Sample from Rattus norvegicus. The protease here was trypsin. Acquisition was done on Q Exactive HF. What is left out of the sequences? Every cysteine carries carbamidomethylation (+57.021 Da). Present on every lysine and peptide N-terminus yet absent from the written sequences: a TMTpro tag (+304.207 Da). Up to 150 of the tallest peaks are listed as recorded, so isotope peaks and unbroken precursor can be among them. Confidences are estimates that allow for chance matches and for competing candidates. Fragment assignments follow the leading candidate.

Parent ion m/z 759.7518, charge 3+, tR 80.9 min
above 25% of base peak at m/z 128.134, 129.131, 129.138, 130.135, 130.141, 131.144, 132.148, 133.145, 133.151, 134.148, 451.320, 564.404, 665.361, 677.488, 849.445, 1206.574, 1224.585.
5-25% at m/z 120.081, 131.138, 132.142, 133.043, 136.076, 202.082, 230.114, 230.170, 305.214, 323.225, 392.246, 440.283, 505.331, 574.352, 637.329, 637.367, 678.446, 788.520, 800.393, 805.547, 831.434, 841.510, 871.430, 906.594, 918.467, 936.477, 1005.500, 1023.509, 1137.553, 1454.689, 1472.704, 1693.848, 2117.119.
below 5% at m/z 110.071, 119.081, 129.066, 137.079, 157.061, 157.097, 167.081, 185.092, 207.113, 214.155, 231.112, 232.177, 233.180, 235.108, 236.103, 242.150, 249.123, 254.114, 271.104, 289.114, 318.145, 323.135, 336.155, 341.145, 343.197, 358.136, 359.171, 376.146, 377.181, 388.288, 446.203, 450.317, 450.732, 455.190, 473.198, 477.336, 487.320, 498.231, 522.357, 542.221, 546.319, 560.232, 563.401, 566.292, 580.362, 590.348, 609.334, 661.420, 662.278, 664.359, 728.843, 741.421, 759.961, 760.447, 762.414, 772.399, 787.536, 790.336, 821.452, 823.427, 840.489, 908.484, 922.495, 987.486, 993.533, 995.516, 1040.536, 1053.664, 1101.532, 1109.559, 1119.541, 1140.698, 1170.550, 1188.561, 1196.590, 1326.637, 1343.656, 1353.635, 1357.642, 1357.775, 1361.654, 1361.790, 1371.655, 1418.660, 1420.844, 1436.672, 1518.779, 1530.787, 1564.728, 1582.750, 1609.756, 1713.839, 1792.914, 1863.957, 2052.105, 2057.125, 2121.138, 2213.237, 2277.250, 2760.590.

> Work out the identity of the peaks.
y1 +K 451.320
y2 +L 564.404
y3 +L 677.488
y4 +Q 805.547
y5 +T 906.594
y6 +F 1053.664
y7 +S 1140.698
b1 +S 392.246
b2 +L 505.331
b3 +C 665.361
b4 +P 762.414
b5 +S 849.445
b6 +S 936.477
b7 +S 1023.509
b8 +N 1137.553
b9 +S 1224.585
b10 +F 1371.655
b11 +T 1472.704
b13 +QL 1713.839
y4-H2O 787.536
y4-NH3 788.520
b2-H2O 487.320
b5-H2O 831.434
b6-H2O 918.467
b7-H2O 1005.500
b8-H2O 1119.541
b9-H2O 1206.574
b10-H2O 1353.635
b11-H2O 1454.689
b12-H2O 1582.750
a2 477.336
a3 637.367
a5 821.452
a6 908.484
a7 995.516
a8 1109.559
a9 1196.590
a10 1343.656
parent 2277.250
int(PS-CO) 157.097
int(PS-H2O) 167.081
int(PS) 185.092
int(SN) 202.082
int(SF-CO) 207.113
int(QL-CO) 214.155
int(TQ) 230.114
int(FT-H2O) 231.112
int(SF) 235.108
int(QL) 242.150
int(FT) 249.123
int(SSN-H2O) 271.104
int(SSN) 289.114
int(SFT-H2O) 318.145
int(SFT) 336.155
int(TQL) 343.197
int(FTQ-H2O) 359.171
int(SSSN) 376.146
int(FTQ) 377.181
int(PSSSN) 473.198
int(PSSSNS) 560.232
Imm-F 120.081
Imm-C(cam) 133.043
whole tag 305.214
reporter ion 128.134
reporter ion 129.131
reporter ion 129.138
reporter ion 130.135
reporter ion 130.141
reporter ion 131.138
reporter ion 131.144
reporter ion 132.142
reporter ion 132.148
reporter ion 133.145
reporter ion 133.151
reporter ion 134.148

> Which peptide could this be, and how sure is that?
SLCPSSSNSFTQLLK
Confidence in the match: 99%

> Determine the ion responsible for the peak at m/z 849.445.
What appears at m/z 849.445 is b5, namely the first 5 residues (SLCPS), charge 1+.

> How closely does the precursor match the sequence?
The calculated m/z equals 759.7517; accordingly, the error equals +0.2 ppm.

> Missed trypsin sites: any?
The peptide contains none.

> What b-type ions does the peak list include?
b1, b2, b3, b4, b5, b6, b7, b8, b9, b10, b11 and b13.